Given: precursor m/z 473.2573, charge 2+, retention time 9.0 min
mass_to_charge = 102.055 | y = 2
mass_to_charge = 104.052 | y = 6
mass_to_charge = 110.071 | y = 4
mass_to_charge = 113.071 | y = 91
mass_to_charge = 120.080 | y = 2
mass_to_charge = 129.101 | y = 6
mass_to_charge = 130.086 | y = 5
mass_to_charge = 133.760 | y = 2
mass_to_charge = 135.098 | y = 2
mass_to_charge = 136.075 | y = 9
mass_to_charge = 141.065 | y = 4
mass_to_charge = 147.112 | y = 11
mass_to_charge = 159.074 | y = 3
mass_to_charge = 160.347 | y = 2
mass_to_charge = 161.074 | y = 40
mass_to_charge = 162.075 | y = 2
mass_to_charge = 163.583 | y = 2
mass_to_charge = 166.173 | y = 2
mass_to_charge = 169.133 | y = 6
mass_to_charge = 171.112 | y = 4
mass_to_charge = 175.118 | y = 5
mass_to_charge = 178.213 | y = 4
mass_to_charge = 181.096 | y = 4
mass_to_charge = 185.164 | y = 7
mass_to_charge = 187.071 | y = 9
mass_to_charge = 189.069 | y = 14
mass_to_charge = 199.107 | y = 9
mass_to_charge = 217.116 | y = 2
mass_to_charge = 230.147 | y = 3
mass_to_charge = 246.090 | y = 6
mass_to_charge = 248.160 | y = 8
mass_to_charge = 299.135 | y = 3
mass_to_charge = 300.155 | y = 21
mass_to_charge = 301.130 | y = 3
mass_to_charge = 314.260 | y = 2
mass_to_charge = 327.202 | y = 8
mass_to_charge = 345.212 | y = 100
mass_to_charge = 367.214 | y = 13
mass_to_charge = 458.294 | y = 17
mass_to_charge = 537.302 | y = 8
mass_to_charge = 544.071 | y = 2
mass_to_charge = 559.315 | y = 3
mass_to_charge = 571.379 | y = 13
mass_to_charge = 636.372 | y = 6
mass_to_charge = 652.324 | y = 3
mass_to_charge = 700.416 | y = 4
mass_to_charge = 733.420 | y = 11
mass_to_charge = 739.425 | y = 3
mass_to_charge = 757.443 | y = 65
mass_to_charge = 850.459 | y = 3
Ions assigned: y1 (147.11); y2 (248.16); y3 (345.21); y4 (458.29); y5 (571.38); y6 (700.42); y7 (757.44); b2 (189.07); b3 (246.09); y1-H2O (129.10); y1-NH3 (130.09); y2-H2O (230.15); y3-H2O (327.20); y7-H2O (739.43); a2 (161.07); GE-CO internal (159.07); PT-CO internal (171.11); PT-H2O internal (181.10); GE internal (187.07); PT internal (199.11); GEL internal (300.16); E immonium (102.06); M immonium (104.05); a2 13C (162.08)
Peptide: GMGELLPTK
How sure: confident, 99%
Close rivals: none
Elemental formula: C41H72N10O13S; Theoretical neutral mass: 944.5001 Da; Mass error: -0.1 ppm; Matched intensity: 64%; Bond coverage: 7 of 8; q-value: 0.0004; Neutral mass: 944.500 Da; Residues whose order the peaks leave open: G1-M2

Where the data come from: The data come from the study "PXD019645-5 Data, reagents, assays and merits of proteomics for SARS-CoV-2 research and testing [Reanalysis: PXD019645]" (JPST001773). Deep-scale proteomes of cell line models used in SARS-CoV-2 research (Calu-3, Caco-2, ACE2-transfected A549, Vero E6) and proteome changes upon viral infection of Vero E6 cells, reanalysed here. Cell lysate digested and fractionated offline (about 48 fractions); fractions analysed by LC-MS/MS on an Orbitrap Fusion Lumos, processed with MaxQuant. Proteins were cut into peptides with trypsin. Source instrument: Orbitrap Fusion Lumos.